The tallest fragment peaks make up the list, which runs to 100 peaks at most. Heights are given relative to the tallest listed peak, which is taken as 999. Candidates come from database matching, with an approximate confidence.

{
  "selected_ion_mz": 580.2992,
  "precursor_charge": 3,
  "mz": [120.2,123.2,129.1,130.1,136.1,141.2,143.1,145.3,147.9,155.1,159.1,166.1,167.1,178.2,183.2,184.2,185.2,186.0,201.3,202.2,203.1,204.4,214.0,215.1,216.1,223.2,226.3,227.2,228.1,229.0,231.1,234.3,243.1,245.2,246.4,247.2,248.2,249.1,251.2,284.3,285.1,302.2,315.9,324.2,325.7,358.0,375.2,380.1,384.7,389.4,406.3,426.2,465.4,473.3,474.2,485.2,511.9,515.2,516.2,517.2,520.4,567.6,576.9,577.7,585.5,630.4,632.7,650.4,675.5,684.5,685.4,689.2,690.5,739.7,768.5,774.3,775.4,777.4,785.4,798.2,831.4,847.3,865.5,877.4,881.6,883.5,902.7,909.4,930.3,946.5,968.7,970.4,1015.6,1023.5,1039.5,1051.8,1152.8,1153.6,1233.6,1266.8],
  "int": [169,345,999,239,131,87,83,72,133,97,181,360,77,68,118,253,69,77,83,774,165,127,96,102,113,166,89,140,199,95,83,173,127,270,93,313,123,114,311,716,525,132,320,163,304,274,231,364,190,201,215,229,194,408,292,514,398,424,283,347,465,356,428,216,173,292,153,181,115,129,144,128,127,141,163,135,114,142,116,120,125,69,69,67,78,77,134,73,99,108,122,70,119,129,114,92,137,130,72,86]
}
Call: IHELHFMDELVKVE (99%)
Matched intensity: 17% | Bond coverage: 10 of 13 | Protein: WD repeat-containing protein 62 (WDR62, O43379) | Protein positions: 518-531 | Organism: Homo sapiens | Observed mass: 1737.876 Da | Termini: one end was not made by the enzyme
Labelled peaks: {"120.2": "imm F", "147.9": "y1", "223.2": "a2", "247.2": "y2", "251.2": "b2", "315.9": "b5^2", "375.2": "y3", "380.1": "b3", "389.4": "b6^2", "576.9": "b9^2", "630.4": "b5", "777.4": "b6", "831.4": "y7", "1023.5": "b8"}

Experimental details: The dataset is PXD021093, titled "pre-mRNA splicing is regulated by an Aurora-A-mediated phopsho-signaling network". Organism of origin: Homo sapiens. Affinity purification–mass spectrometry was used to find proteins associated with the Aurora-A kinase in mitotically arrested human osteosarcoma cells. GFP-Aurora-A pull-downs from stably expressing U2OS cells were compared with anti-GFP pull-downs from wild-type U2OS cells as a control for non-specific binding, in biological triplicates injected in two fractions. Experimental condition: strain: U2OS; material: whole cell extract; treatment: paclitaxel (mitotic arrest); dose: 1 µg/ml; time: 18 h; extract: anti-GFP affinity purification, on-bead digest. Peptides were produced with trypsin as the protease. The spectra were recorded on Orbitrap Fusion. Fragment masses are of low resolution, good to about 0.5 m/z.